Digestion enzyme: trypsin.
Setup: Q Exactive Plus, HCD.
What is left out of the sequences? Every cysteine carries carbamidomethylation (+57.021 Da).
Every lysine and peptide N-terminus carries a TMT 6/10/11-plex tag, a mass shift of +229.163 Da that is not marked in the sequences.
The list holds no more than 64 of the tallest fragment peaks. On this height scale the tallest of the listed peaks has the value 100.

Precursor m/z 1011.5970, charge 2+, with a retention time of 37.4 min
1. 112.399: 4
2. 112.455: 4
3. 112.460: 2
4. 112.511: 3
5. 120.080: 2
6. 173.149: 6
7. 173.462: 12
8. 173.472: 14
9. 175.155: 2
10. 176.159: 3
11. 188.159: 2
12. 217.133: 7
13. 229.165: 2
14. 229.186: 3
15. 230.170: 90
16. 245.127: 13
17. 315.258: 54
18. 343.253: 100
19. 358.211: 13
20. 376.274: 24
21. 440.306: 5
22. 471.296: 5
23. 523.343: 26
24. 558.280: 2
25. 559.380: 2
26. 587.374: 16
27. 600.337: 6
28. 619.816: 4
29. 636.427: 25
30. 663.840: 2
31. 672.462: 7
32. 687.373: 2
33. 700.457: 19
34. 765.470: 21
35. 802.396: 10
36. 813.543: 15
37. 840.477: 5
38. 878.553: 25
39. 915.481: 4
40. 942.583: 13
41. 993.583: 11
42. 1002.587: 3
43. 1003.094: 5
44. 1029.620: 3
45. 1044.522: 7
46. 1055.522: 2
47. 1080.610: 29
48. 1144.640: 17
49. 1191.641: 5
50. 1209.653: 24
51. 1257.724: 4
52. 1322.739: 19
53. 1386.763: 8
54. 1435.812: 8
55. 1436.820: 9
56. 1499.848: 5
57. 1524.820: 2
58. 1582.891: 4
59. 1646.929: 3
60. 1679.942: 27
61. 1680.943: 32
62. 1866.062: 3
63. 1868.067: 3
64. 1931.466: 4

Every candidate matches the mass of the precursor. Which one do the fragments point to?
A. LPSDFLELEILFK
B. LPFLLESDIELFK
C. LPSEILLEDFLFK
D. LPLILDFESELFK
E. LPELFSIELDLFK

LPFLLESDIELFK, listed as B. Compare the matched b and y ions: 13 for A, 25 for B, 11 for C, 13 for D and 13 for E.

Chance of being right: 99%
Labelled peaks:
ion	m/z
y1	376.27
y2	523.34
y3	636.43
y4	765.47
y5	878.55
y6	993.58
y7	1080.61
y8	1209.65
y9	1322.74
y10	1435.81
y11	1582.89
y12	1679.94
y12++	840.48
b1	343.25
b2	440.31
b3	587.37
b4	700.46
b5	813.54
b6	942.58
b7	1029.62
b8	1144.64
b9	1257.72
b10	1386.76
b11	1499.85
b12	1646.93
y8-H2O	1191.64
a1	315.26
a3	559.38
a4	672.46
precursor-H2O++	1002.59
PF-CO internal	217.13
PF internal	245.13
PFL internal	358.21
PFLL internal	471.30
PFLLE internal	600.34
PFLLES internal	687.37
Imm-F	120.08
whole tag	230.17
precursor-H2O++ M+1	1003.09
y10 M+1	1436.82
y12 M+1	1680.94